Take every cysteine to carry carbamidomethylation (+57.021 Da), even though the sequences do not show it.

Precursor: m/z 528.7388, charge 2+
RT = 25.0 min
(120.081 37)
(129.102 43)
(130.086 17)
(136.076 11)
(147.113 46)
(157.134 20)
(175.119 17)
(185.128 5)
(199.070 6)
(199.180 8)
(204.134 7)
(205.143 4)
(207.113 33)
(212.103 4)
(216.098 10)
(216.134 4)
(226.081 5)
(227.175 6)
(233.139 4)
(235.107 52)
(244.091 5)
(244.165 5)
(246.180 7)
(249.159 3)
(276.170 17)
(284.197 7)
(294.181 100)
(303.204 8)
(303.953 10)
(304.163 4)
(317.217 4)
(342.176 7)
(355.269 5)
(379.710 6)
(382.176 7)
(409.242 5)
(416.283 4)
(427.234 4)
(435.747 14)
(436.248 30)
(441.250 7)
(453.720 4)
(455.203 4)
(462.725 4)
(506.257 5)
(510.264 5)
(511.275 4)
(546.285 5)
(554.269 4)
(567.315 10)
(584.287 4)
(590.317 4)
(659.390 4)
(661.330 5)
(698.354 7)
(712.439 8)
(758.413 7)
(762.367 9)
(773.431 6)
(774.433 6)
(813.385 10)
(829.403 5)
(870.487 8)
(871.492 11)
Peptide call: NEDMSAYVK
Confidence: confident, 99%
Mods: none
Elemental formula: C44H69N11O17S
Mass error: +3.5 ppm
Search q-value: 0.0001
Source protein: YEATS domain-containing protein 4 (YEATS4, O95619)
Residues the ladder does not order: N1-E2, S5-A6
Matched peaks:
- y1-H2O, 129.10
- y1-NH3, 130.09
- imm. Y, 136.08
- y1, 147.11
- a2, 216.10
- b2-H2O, 226.08
- b2, 244.09
- y2, 246.18
- y3, 409.24
- y5, 567.32
- y6, 698.35
- y7, 813.39

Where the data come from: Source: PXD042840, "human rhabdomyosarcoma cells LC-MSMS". The biological material was derived from Homo sapiens. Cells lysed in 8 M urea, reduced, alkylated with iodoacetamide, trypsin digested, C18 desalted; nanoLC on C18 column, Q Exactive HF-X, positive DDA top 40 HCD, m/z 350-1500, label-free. Recorded for this sample: strain: RD cell line; EV-A71 strain H; material: cells; medium: DMEM with 2% FBS; treatment: EV-A71 infection + Pien Tze Huang; dose: 20 µg/mL Pien Tze Huang; MOI 0.01; time: 24 h. The protein sample was treated with trypsin for digestion. The fragmentation method was HCD.